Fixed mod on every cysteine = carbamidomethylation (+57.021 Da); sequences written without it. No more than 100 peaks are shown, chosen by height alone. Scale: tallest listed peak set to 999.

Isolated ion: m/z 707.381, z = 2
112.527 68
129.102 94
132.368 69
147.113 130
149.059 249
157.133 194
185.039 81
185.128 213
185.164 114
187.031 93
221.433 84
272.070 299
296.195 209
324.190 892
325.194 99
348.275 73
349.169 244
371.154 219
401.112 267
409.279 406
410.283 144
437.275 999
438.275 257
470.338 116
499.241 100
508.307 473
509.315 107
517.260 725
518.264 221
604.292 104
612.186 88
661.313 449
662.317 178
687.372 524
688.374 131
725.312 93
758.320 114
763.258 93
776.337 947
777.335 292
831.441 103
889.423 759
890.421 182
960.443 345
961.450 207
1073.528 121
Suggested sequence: QIVLAIDGSPASDK
Confidence: 99%
Modifications: none
Chemical formula: C61H104N16O22
Bond coverage: 7 of 13
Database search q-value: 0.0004
From protein: Putative Universal stress protein UspA (NITMOv2_3819, A0A0K2GH77)
Residues: 154-167
Protein's organism: Nitrospira moscoviensis
Labelled peaks:
* 147.113 = y1 +K
* 349.169 = y3 +SD
* 517.260 = y5 +PA
* 604.292 = y6 +S
* 661.313 = y7 +G
* 776.337 = y8 +D
* 889.423 = y9 +I
* 129.102 = y1-H2O
* 758.320 = y8-H2O
* 324.190 = b3-NH3
* 437.275 = b4-NH3
* 508.307 = b5-NH3
* 157.133 = internal LA-CO
* 185.128 = internal LA
* 371.154 = internal PASD
* 325.194 = b3-NH3 iso1
* 438.275 = b4-NH3 iso1
* 509.315 = b5-NH3 iso1
* 518.264 = y5 iso1
* 662.317 = y7 iso1
* 777.335 = y8 iso1
* 890.421 = y9 iso1

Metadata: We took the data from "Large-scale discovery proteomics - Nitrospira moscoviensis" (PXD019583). Sample organism: Nitrospira moscoviensis. Sample conditions: run type: fraction series; strain: M-1; genome: NZ_CP011801.1; material: cells; medium: NOB mineral salts medium with nitrite; setting: membrane bioreactor, steady state; extract: soluble protein fraction, high pH reversed-phase fractionated; fraction: high pH fraction 3. enzyme=trypsin. MS used: Q Exactive.